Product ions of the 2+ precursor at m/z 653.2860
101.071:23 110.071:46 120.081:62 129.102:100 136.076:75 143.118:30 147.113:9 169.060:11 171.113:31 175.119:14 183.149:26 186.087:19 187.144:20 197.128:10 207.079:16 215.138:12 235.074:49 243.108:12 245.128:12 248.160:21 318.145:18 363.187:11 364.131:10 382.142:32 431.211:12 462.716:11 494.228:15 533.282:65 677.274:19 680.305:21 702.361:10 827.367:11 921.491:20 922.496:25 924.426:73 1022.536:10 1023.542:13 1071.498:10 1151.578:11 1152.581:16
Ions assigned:
147.113,y1 +K
248.160,y2 +T
363.187,y3 +D
494.228,y4 +M
680.305,y5 +W
827.367,y6 +F
924.426,y7 +P
462.716,y7++
1071.498,y8 +F
235.074,b2 +M[+15.9949]S
382.142,b3 +F
129.102,y1-H2O
318.145,b3-CH4SO
364.131,b3-H2O
207.079,a2
677.274,internal-PFWMD
120.081,F immonium
Likeliest peptide: M[+15.9949]SFPFWMDTK
ID confidence: 0.99
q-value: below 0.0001 | Precursor neutral mass: 1304.557 Da

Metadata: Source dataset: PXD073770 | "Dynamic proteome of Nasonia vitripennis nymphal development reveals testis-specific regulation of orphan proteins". Organism of origin: Nasonia vitripennis. Proteolytic enzyme: trypsin. Acquisition was done on Q Exactive HF.